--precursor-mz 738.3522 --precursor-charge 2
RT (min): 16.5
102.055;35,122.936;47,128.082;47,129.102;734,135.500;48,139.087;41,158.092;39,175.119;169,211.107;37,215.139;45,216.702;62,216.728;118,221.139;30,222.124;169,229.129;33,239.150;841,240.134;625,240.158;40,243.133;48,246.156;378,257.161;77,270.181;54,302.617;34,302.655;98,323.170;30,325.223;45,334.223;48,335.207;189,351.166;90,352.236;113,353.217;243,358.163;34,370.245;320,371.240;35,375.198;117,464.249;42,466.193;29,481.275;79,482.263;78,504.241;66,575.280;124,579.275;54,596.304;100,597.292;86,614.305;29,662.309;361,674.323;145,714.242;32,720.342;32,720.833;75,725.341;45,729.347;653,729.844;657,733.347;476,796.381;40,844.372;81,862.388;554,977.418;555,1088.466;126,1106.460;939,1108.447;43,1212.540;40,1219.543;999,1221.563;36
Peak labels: 102.055 is imm(E) | 158.092 is y1-NH3 | 175.119 is y1 | 215.139 is internal IE-CO | 229.129 is y2-NH3 | 239.150 is b2-H2O | 240.134 is b2-NH3 | 243.133 is internal IE | 246.156 is y2 | 257.161 is b2 | 352.236 is b3-H2O | 353.217 is b3-NH3 | 358.163 is internal IED | 370.245 is b3 | 375.198 is y3 | 481.275 is b4-H2O | 482.263 is b4-NH3 | 504.241 is y4 | 575.280 is y5 | 596.304 is b5-H2O | 597.292 is b5-NH3 | 662.309 is y6 | 674.323 is y12²⁺ | 725.341 is b6-H2O | 729.347 is parent-H2O²⁺ | 729.844 is parent-NH3²⁺ | 733.347 is y7 | 796.381 is b7-H2O | 844.372 is y8-H2O | 862.388 is y8 | 977.418 is y9 | 1106.460 is y10 | 1212.540 is b11-H2O | 1219.543 is y11
Peptide candidates: {"QKIEDEASAEEAR": "99%"}
Formula: C59H98N18O26
Precursor error: -0.1 ppm
Matched intensity: 79%
Cleavages seen: 12 of 12
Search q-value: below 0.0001

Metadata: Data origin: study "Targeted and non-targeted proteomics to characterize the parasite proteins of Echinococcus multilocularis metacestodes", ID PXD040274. The sample derives from Echinococcus multilocularis. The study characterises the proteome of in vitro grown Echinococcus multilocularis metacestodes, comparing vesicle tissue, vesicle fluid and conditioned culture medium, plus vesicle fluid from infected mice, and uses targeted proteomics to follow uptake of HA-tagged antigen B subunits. Sample details: material: metacestode vesicle tissue; method: nanoLC C18, Q Exactive, data-dependent label-free. The sample was digested using trypsin. The spectra were recorded with HCD fragmentation.